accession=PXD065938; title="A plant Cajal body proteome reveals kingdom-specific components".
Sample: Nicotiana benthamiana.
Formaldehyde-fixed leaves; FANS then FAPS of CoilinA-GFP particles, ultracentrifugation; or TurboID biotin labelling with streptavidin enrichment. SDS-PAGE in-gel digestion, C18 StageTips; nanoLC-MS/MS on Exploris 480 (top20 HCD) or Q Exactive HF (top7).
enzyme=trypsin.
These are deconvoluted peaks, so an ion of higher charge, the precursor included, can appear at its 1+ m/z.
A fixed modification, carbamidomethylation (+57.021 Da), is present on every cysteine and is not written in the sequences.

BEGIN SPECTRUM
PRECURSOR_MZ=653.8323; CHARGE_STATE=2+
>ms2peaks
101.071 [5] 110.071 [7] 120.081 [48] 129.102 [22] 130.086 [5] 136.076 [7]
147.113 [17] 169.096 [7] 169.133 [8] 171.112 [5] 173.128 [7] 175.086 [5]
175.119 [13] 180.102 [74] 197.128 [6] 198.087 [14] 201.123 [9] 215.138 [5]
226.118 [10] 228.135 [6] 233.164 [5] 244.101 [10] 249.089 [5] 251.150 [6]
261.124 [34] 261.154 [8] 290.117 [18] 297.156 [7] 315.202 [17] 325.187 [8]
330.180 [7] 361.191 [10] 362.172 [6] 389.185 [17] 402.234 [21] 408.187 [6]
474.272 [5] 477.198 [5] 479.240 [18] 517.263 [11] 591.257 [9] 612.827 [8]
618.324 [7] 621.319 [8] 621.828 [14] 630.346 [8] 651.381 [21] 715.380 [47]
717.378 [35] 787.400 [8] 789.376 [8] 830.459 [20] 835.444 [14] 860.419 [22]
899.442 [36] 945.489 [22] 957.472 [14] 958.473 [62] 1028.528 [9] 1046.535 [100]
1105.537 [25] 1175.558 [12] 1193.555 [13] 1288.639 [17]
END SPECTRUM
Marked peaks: 147.113 -> y1 +K, 315.202 -> y3 +PA, 402.234 -> y4 +S, 517.263 -> y5 +D, 630.346 -> y6 +I, 717.378 -> y7 +S, 830.459 -> y8 +L, 945.489 -> y9 +D, 1046.535 -> y10 +T, 261.124 -> b2 +LM[+15.9949], 362.172 -> b3 +T, 477.198 -> b4 +D, 129.102 -> y1-H2O, 130.086 -> y1-NH3, 201.123 -> y2-NH3, 1028.528 -> y10-H2O, 1175.558 -> y11-H2O, 197.128 -> b2-CH4SO, 621.828 -> parent-CH4SO++
ID: LM[+15.9949]TDLSIDSPAK (confident, 99%)
Calculated monoisotopic mass: 1305.6486 Da
Error: +1.1 ppm
Share of listed intensity explained: 36%
Neutral mass: 1305.650 Da